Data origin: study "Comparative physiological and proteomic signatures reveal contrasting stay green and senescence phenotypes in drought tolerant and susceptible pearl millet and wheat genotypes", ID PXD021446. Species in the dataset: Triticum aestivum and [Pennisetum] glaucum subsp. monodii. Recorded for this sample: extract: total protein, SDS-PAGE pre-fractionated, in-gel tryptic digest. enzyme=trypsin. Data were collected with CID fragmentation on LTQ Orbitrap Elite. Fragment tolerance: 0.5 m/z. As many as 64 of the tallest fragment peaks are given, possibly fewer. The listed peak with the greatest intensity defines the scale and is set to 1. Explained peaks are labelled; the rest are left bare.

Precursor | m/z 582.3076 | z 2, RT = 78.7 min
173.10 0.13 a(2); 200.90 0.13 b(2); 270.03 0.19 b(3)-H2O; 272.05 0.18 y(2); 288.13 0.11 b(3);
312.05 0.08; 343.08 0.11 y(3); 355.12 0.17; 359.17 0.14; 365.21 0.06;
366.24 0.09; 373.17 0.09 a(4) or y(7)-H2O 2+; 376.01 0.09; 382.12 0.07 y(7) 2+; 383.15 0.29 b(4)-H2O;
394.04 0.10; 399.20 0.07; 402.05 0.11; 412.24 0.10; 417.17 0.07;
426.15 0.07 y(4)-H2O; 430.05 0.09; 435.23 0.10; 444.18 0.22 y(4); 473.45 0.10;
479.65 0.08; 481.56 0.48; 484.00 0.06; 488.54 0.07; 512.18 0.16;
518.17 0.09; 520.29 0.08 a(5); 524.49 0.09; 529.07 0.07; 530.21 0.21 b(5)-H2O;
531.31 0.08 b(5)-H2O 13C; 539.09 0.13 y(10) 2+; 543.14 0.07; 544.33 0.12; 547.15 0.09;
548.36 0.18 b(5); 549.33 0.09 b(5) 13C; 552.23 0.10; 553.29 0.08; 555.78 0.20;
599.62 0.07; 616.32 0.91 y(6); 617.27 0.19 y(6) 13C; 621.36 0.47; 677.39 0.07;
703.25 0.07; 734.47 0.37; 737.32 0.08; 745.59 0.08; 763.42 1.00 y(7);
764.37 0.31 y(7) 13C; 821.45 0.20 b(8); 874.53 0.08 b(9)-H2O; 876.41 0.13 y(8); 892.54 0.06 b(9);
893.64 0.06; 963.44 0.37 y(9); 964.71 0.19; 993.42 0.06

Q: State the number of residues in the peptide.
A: Length: 11 residues.

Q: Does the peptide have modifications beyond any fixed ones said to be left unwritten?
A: No.

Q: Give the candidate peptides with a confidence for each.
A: SLSIFGDTAPR - 99%

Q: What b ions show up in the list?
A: b2, b3, b5, b8 and b9.

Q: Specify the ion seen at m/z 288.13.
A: What appears at m/z 288.13 is b(3), namely the first 3 residues (SLS), charge 1+.

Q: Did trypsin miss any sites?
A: It has none.